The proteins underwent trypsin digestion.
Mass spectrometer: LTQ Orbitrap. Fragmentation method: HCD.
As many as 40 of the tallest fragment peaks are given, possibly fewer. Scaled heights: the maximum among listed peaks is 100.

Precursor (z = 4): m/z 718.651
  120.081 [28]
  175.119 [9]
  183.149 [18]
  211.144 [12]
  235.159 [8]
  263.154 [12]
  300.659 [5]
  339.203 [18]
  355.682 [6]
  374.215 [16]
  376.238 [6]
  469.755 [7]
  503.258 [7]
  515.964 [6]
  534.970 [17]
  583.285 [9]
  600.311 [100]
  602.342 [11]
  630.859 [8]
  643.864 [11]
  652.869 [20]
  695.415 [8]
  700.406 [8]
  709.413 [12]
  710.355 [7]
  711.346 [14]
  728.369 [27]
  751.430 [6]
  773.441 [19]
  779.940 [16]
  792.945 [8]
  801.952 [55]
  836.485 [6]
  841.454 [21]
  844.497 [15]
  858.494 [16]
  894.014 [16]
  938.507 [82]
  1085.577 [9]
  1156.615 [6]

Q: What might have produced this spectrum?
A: [Dimethyl:2H(4)]-TEISVESK[Dimethyl:2H(4)]HQTLQGLAFPLQPEAQR, good

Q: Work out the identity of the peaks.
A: F immonium = 120.081 | y1 = 175.119 | int(PL-CO) = 183.149 | int(PL) = 211.144 | a2 = 235.159 | b2 = 263.154 | y5²⁺ = 300.659 | int(PLQ) = 339.203 | y6-H2O²⁺ = 355.682 | y3 = 374.215 | b3 = 376.238 | y8²⁺ = 469.755 | y4 = 503.258 | b13³⁺ = 515.964 | b14³⁺ = 534.970 | y5-NH3 = 583.285 | y5 = 600.311 | b10²⁺ = 602.342 | b11-H2O²⁺ = 643.864 | b11²⁺ = 652.869 | b12-H2O²⁺ = 700.406 | b12²⁺ = 709.413 | y6-H2O = 710.355 | y6-NH3 = 711.346 | y6 = 728.369 | b13²⁺ = 773.441 | b14-H2O²⁺ = 792.945 | b14²⁺ = 801.952 | y7 = 841.454 | b15²⁺ = 858.494 | b16²⁺ = 894.014 | y8 = 938.507 | y9 = 1085.577 | y10 = 1156.615

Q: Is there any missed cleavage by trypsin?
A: None.

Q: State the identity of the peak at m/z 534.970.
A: The peak at m/z 534.970 is the ion b14³⁺, which here means the first 14 residues (TEISVESKHQTLQG), charge 3+.

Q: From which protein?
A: Twinfilin-2 (Twf2, Q9Z0P5), residues 164 to 188.